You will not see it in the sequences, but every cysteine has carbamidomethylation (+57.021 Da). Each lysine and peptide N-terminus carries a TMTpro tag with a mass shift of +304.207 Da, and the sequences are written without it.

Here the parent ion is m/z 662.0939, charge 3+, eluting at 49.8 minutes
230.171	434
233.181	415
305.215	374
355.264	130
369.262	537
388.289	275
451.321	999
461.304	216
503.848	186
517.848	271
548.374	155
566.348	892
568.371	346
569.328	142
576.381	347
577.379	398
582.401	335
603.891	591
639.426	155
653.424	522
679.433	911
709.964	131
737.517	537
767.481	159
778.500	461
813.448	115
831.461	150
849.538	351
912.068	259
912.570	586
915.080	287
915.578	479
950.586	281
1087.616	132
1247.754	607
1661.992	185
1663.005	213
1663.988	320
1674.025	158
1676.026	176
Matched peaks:
451.32  y1 +K
566.35  y2 +D
679.43  y3 +I
778.50  y4 +V
849.54  y5 +A
950.59  y6 +T
1247.75  y9 +PSL
737.52  b1 +K
369.26  b1(2+)
461.30  b3(2+) +PS
517.85  b4(2+) +L
568.37  b5(2+) +T
603.89  b6(2+) +A
653.42  b7(2+) +V
709.96  b8(2+) +I
767.48  b9(2+) +D
569.33  int PSLTAV
305.22  intact tag
Suggested sequence: KPSLTAVIDK
Estimated confidence: very high, 99%
Could also be: none
Formula: C72[13C]21H161N15[15N]6O24
Calculated mass: 1983.2550 Da
Precursor mass error: +2.5 ppm
Explained intensity: 59%
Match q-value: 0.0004
From protein: Mediator of RNA polymerase II transcription subunit 1 (MED1, Q15648)
Residues: 1300-1309
Residues whose order the peaks leave open: P2-S3

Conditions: Sampled organism(s): Homo sapiens. Recorded for this sample: material: cells; health: childhood B cell precursor acute lymphoblastic leukemia; extract: soluble protein after heat treatment; fraction: 55. Proteins were digested with trypsin. MS2 spectra: HCD, acquired on Q Exactive HF.